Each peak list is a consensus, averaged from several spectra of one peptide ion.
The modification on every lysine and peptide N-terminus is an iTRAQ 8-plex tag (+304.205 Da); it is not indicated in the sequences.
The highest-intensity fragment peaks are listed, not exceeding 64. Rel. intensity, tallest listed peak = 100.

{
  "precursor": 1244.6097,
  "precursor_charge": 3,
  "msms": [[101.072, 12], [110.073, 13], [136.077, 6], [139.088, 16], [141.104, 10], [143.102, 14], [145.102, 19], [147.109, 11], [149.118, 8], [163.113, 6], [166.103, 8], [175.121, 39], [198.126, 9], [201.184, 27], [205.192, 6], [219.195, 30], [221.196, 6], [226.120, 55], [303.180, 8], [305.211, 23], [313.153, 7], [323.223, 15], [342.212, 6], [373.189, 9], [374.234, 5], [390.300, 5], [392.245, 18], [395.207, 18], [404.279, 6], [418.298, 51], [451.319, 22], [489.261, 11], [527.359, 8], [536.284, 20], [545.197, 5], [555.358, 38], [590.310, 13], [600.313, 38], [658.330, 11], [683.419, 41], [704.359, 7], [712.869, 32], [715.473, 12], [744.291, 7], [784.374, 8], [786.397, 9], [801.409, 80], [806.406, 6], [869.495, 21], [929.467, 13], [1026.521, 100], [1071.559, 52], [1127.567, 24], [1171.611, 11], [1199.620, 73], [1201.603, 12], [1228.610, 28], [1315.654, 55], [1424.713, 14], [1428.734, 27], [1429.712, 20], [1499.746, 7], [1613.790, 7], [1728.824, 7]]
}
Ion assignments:
175.121	y1 +R
303.180	y2 +Q
489.261	y3 +W
590.310	y4 +T
704.359	y5 +N
801.409	y6 +P
929.467	y7 +Q
1026.521	y8 +P
1127.567	y9 +T
1228.610	y10 +T
1315.654	y11 +S
658.330	y11(2+)
1428.734	y12 +L
1499.746	y13 +A
1613.790	y14 +N
1728.824	y15 +D
418.298	b1 +L
555.358	b2 +H
683.419	b3 +Q
342.212	b3(2+)
869.495	b4 +W
1071.559	b6 +SD
536.284	b6(2+)
1199.620	b7 +Q
600.313	b7(2+)
1424.713	b9 +PQ
712.869	b9(2+)
786.397	b10(2+) +F
784.374	y6-17
806.406	b11-17(2+)
390.300	a1
527.359	a2
1171.611	a7
198.126	internal QP-28
226.120	internal QP
313.153	internal PNT
373.189	internal PQF
101.072	Imm-Q
110.073	Imm-H
305.211	intact tag
Peptide call: LHQWSDQPQFGLDFDNALSTTPQPNTWQR
Probability: 99%
Modified residues: only the fixed ones; Calculated mass: 3730.8071 Da; Matched intensity: 77%; Protein's organism: Escherichia coli

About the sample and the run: Organism(s): Escherichia coli. Which fragmentation method? HCD.